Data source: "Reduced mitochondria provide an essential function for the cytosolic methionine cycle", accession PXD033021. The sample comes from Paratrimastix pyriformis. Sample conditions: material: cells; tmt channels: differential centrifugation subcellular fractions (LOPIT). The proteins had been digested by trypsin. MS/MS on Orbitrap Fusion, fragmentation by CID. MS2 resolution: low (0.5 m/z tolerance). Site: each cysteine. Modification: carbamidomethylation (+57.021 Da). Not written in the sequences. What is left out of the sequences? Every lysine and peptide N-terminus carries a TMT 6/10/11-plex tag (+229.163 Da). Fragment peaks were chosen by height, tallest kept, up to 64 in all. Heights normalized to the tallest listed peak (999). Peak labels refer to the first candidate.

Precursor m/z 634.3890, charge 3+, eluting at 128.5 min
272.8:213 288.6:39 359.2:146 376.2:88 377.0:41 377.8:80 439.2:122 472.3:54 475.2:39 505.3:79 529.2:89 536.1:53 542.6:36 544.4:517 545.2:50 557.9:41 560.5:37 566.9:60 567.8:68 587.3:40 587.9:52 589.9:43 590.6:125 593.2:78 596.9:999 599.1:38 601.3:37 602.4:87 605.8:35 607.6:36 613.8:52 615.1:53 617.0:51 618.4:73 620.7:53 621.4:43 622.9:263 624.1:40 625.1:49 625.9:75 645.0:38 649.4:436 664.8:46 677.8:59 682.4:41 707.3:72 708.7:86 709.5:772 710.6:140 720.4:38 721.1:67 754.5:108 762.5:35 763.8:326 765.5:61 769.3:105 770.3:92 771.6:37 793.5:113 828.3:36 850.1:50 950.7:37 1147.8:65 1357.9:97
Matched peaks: 272.8 (y3++), 359.2 (y1-NH3), 376.2 (y1), 377.8 (y5++), 544.4 (y3), 545.2 (y3 13C), 596.9 (y9++), 613.8 (b10-H2O++), 622.9 (b10++), 709.5 (b5), 710.6 (b5 13C), 754.5 (y5), 763.8 (b13++), 1147.8 (b9), 1357.9 (b11)
Candidate: LGPLVPPEDPLPAK, probability 90%
Molecular formula: C84[13C]8H151N17[15N]2O23
Calculated monoisotopic mass: 1900.1439 Da
Precursor mass error: +0.7 ppm
Matched intensity: 55%
Cleavages seen: 5 of 13
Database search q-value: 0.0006
Protein's organism: Paratrimastix pyriformis
Precursor neutral mass: 1900.145 Da